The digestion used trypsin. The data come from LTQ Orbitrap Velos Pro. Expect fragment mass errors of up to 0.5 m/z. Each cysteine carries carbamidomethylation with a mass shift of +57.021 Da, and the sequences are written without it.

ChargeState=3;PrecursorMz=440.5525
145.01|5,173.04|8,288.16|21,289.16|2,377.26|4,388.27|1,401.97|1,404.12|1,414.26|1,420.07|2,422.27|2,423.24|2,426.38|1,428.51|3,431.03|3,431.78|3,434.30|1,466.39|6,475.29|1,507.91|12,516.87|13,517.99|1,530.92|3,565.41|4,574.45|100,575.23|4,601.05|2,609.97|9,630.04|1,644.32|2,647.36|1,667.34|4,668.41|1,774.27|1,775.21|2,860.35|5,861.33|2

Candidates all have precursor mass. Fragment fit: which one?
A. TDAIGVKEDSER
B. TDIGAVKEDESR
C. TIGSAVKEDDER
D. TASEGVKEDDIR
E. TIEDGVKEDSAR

Option: D; peptide: TASEGVKEDDIR. b and y ions matched to peaks: 4 for A, 2 for B, 1 for C, 13 for D and 4 for E.

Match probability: 99%
Marked peaks: 288.16 is y2; 466.39 is y8(2+); 530.92 is y9(2+); 574.45 is y10(2+); 609.97 is y11(2+); 173.04 is b2; 516.87 is b10(2+); 507.91 is b10-H2O(2+); 145.01 is a2